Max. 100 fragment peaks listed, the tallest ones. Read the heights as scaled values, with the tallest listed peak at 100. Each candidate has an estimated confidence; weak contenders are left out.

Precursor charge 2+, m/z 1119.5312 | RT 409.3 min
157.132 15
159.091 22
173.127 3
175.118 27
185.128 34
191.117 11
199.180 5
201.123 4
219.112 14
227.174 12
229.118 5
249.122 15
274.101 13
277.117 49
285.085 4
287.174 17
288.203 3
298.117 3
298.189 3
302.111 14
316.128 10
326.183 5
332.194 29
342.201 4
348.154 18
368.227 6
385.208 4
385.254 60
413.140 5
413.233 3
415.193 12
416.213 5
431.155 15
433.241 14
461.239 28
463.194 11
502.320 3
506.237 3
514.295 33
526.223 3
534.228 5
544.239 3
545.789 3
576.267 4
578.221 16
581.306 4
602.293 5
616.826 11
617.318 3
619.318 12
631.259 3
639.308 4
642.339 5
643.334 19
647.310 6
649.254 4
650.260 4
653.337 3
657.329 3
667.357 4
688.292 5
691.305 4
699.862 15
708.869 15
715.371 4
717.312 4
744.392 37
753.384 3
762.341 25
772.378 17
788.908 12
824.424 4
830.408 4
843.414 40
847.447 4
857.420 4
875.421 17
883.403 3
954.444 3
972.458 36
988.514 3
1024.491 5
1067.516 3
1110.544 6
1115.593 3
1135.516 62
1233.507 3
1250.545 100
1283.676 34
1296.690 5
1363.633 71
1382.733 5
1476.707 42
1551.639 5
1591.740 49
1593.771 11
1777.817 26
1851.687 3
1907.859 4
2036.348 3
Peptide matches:
* IAFEWDLLDYEAEEEPLR (prob. 0.99)
Mods: none | Chemical formula: C103H148N22O34 | Monoisotopic mass: 2237.0528 Da | Matched intensity: 76% | Bonds covered: 16 of 17 | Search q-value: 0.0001 | Source protein: Anoctamin (TRIADDRAFT_54261, B3RRJ5) | Measured neutral mass: 2237.048 Da | Residues whose order the peaks leave open: I1-A2
Peak annotations: 175.118: y1 | 288.203: y2 | 385.254: y3 | 514.295: y4 | 643.334: y5 | 772.378: y6 | 843.414: y7 | 972.458: y8 | 1135.516: y9 | 1250.545: y10 | 1363.633: y11 | 1476.707: y12 | 1591.740: y13 | 1777.817: y14 | 185.128: b2 | 332.194: b3 | 461.239: b4 | 647.310: b5 | 762.341: b6 | 875.421: b7 | 988.514: b8 | 368.227: y3-NH3 | 954.444: y8-H2O | 1233.507: y10-NH3 | 857.420: b7-H2O | 157.132: a2 | 433.241: a4 | 619.318: a5 | 191.117: internal AF-CO | 199.180: internal LL-CO | 201.123: internal DL-CO | 219.112: internal AF | 227.174: internal LL | 229.118: internal DL | 249.122: internal FE-CO | 277.117: internal FE | 298.117: internal EW-H2O | 302.111: internal WD | 316.128: internal EW | 342.201: internal DLL | 348.154: internal AFE | 413.140: internal EWD-H2O | 415.193: internal WDL | 431.155: internal EWD | 463.194: internal FEW | 534.228: internal AFEW | 544.239: internal EWDL | 578.221: internal FEWD | 159.091: Imm-W

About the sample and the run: Derived from Trichoplax sp. H2. Experimental condition: material: whole animals. Proteins were proteolysed with trypsin. Setup: Q Exactive, HCD.